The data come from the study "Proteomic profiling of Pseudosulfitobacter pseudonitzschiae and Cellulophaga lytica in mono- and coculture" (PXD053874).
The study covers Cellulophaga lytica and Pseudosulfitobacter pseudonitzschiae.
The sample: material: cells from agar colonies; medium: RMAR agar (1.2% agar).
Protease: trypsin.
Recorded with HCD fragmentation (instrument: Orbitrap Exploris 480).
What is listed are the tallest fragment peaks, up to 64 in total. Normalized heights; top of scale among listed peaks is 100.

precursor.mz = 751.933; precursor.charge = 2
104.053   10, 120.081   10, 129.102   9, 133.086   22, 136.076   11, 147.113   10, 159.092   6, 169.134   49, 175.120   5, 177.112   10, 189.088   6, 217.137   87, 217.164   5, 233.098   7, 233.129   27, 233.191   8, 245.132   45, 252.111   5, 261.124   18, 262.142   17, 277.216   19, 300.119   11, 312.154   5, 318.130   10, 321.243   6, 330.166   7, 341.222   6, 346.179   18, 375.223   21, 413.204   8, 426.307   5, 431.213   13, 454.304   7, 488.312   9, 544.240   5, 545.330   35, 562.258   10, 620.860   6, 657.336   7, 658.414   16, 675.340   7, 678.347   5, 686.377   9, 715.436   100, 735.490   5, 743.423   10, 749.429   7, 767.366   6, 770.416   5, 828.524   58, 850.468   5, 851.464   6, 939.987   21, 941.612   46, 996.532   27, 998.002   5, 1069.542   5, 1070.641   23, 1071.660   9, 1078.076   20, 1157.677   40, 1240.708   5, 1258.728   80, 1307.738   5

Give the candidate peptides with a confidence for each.
LMTSELLGLGLLDK 99%

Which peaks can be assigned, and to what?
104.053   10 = immonium M, 120.081   10 = none, 129.102   9 = y1-H2O, 133.086   22 = none, 136.076   11 = none, 147.113   10 = y1, 159.092   6 = none, 169.134   49 = none, 175.120   5 = none, 177.112   10 = none, 189.088   6 = TS internal, 217.137   87 = a2, 217.164   5 = none, 233.098   7 = none, 233.129   27 = none, 233.191   8 = none, 245.132   45 = b2, 252.111   5 = none, 261.124   18 = none, 262.142   17 = y2, 277.216   19 = none, 300.119   11 = TSE-H2O internal, 312.154   5 = SEL-H2O internal, 318.130   10 = TSE internal, 321.243   6 = none, 330.166   7 = SEL internal, 341.222   6 = LGLG internal, 346.179   18 = b3, 375.223   21 = y3, 413.204   8 = none, 426.307   5 = none, 431.213   13 = TSEL internal, 454.304   7 = none, 488.312   9 = y4, 544.240   5 = b5-H2O, 545.330   35 = y5, 562.258   10 = b5, 620.860   6 = y12-H2O++, 657.336   7 = b6-H2O, 658.414   16 = y6, 675.340   7 = b6, 678.347   5 = none, 686.377   9 = y13-H2O++, 715.436   100 = y7, 735.490   5 = none, 743.423   10 = prec-NH3++, 749.429   7 = none, 767.366   6 = none, 770.416   5 = b7-H2O, 828.524   58 = y8, 850.468   5 = none, 851.464   6 = none, 939.987   21 = none, 941.612   46 = y9, 996.532   27 = none, 998.002   5 = none, 1069.542   5 = none, 1070.641   23 = y10, 1071.660   9 = none, 1078.076   20 = none, 1157.677   40 = y11, 1240.708   5 = y12-H2O, 1258.728   80 = y12, 1307.738   5 = none

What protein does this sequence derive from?
Xaa-Pro aminopeptidase (Celly_1399, F0RHW2, Cellulophaga lytica), residues 323 to 336.

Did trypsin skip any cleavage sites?
No missed cleavages.

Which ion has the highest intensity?
m/z: 715.436 | Ion: y7 | Description: the last 7 residues (GLGLLDK), charge 1+

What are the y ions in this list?
y1, y2, y3, y4, y5, y6, y7, y8, y9, y10, y11 and y12.